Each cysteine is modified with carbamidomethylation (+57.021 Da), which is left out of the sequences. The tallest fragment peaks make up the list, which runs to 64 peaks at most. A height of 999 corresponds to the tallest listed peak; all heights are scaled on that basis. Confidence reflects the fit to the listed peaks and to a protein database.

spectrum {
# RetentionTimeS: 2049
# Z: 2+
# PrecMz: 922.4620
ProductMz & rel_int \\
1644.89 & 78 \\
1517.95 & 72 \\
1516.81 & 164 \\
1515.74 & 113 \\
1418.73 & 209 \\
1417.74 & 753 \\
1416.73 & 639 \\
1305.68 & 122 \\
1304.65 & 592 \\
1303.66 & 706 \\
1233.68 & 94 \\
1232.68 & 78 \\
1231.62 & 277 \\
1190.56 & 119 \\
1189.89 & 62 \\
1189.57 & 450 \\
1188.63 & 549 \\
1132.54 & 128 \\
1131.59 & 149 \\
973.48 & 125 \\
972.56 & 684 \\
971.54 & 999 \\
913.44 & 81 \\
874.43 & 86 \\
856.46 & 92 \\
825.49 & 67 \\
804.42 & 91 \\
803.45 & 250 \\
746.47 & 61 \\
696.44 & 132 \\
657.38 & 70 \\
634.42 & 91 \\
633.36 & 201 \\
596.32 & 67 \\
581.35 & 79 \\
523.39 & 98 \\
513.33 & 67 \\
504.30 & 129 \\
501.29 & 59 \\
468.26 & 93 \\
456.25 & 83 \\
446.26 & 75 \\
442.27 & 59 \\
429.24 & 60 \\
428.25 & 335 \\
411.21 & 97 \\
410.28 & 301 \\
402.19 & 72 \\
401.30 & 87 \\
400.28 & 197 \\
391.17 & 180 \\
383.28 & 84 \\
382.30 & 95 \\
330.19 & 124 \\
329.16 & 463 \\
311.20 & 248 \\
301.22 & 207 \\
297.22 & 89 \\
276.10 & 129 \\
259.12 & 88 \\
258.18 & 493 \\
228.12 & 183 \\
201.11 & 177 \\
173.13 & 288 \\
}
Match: SIGAVLDGCPAGLEIDEK (almost certain)
Precursor mass error: +3.3 ppm
Matched intensity: 71%
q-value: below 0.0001
Source protein: Chorismate synthase (aroC, A9A230)
Organism: Nitrosopumilus maritimus
Neutral mass: 1842.909 Da
Peaks accounted for: 971.54: y9; 1303.66: y12; 972.56: y9 isotope; 1416.73: y13; 1304.65: y12 isotope; 1188.63: y11; 258.18: b3; 329.16: b4; 1189.57: y11 isotope; 428.25: b5; 410.28: b5-H2O; 173.13: a2; 803.45: y7; 311.20: b4-H2O; 301.22: a4; 633.36: y5; 400.28: a5; 391.17: y3; 201.11: b2; 1131.59: y10; 504.30: y4; 276.10: y2; 1132.54: y10 isotope; 1515.74: y14; 523.39: b6-H2O; 411.21: b5-H2O isotope; 856.46: y8-H2O; 634.42: y5 isotope; 804.42: y7 isotope; 874.43: y8; 913.44: precursor-H2O^2+; 513.33: a6; 746.47: y6; 429.24: b5 isotope

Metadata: The sample material stems from Nitrosopumilus maritimus SCM1. Sample conditions: strain: SCM1; material: whole cells; medium: trace metal clean medium with 1 mM ammonia. Enzymatic digestion was performed using trypsin. MS/MS acquired on Orbitrap Fusion. Fragments were measured at unit resolution, so match them within 0.5 m/z.